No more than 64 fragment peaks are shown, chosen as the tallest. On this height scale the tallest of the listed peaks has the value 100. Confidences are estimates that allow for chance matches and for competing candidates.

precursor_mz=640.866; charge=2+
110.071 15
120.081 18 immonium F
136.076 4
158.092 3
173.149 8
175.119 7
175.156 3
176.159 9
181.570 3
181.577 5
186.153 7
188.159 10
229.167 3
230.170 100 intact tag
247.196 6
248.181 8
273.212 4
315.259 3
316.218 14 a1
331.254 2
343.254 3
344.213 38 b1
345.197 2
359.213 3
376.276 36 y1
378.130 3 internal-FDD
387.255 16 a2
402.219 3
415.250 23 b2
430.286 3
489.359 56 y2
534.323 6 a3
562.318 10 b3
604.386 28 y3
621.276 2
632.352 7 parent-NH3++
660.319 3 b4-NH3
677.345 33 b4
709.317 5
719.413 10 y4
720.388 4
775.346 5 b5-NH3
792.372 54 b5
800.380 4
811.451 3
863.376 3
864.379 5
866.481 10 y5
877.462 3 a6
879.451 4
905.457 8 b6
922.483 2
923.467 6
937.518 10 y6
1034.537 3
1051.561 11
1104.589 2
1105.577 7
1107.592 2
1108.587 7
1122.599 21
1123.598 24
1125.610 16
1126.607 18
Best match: [+229.1629]-NAFDDLK[+229.1629]
Estimated probability: 0.99
PTMs: a TMT 6/10/11-plex tag on the N-terminus and a TMT 6/10/11-plex tag on K7 | Formula: C52[13C]8H95N11[15N]2O17 | Monoisotopic mass: 1279.7178 Da | Cleavages seen: 6 of 6 | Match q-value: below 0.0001 | Protein: Leucine-rich repeat-containing protein 4B (Lrrc4b, P0C192) | Taxon: Mus musculus | Observed mass: 1279.717 Da

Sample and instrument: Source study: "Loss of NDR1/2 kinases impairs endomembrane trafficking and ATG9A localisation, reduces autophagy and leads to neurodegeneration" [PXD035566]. The sample under study is from Mus musculus. Hippocampus lysis, trypsin digestion, TMT 10-plex labelling, pooling, C18 cleanup, sequential TiO2/Fe-NTA phosphoenrichment (flow-through for total proteome), high-pH reversed-phase fractionation; DDA on Orbitrap Eclipse with HCD MS2 or SPS MS3. Experimental condition: strain: C57BL/6J background; material: hippocampus; time: postnatal day 20; extract: total proteome (phospho-enrichment flow-through), high-pH reversed-phase fraction; tmt mix: 5 control and 5 Ndr1/2 double knockout hippocampi; fraction: high-pH fraction 4. The proteins were cleaved with trypsin. Instrument and fragmentation method: Orbitrap Eclipse, HCD.